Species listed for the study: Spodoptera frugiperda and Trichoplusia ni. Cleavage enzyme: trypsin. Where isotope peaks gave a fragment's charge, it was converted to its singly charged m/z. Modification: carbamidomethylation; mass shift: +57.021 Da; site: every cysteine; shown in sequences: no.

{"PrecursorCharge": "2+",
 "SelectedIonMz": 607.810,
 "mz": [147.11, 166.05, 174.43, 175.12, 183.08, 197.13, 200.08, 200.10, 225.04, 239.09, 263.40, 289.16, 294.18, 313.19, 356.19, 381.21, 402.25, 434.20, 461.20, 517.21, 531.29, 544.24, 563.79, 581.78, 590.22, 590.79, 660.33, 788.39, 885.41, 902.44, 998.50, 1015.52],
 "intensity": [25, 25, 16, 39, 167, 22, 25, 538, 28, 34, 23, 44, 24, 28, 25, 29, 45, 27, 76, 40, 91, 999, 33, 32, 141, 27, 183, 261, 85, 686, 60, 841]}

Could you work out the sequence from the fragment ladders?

Neutral mass 1213.605 Da (precursor m/z 607.810, 2+).

y ladder as read from the C-terminus, with water plus a proton (19.018) as the base:
y1 175.12: +156.10 = R
y2 289.16: +114.04 = N
y3 402.25: +113.09 = L/I
y4 531.29: +129.04 = E
y5 660.33: +129.04 = E
y6 788.39: +128.06 = Q
y7 902.44: +114.05 = N
y8 1015.52: +113.08 = L/I
Spacing between the final y ion and MH+: 199.09 = a gap that may be A + Q (this step gives no order)

b ladder as read from the N-terminus, with a proton (1.007) as the base:
b2 200.10: +199.09 = a gap that may be A + Q (this step gives no order)
b3 313.19: +113.09 = L/I

That gives [199.09]LNQEELNR; these steps do not settle the rest. Read L as L or I.

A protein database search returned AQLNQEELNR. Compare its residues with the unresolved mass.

199.09 = AQ (calculated 199.096)
Calculated mass 1213.605 Da; observed 1213.605 Da.

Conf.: almost certain
Marked peaks: {"1015.52": "y8", "902.44": "y7", "200.10": "b2", "788.39": "y6", "660.33": "y5", "183.08": "b2-17", "531.29": "y4", "885.41": "y7-17", "998.50": "y8-17", "402.25": "y3", "289.16": "y2", "175.12": "y1", "313.19": "b3", "356.19": "int. QLN"}